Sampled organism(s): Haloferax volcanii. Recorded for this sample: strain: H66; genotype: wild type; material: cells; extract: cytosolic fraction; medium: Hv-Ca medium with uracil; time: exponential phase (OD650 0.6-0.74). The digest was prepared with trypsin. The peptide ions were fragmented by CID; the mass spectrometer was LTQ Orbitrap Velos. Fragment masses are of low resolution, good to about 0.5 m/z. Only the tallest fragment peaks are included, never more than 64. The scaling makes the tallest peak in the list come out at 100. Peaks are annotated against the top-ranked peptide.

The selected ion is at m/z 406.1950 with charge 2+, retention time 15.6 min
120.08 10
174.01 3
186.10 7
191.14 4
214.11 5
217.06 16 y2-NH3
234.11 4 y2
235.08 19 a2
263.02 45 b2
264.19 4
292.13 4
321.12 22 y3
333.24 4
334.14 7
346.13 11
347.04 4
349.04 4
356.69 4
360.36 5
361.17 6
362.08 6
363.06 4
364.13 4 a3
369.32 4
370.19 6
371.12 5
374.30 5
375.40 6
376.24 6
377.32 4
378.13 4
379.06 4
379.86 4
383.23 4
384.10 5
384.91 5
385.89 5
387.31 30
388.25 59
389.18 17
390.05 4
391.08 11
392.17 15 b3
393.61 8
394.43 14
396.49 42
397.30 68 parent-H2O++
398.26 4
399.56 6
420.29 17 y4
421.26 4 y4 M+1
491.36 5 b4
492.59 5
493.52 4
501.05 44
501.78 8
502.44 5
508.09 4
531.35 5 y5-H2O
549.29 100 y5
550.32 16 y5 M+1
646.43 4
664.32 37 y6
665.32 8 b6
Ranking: {"FDEVSSK": "confident, 99%"}
Chemical formula: C35H54N8O14
Theoretical neutral mass: 810.3759 Da
Intensity explained: 47%
Bonds covered: 6 of 6
Neutral mass: 810.375 Da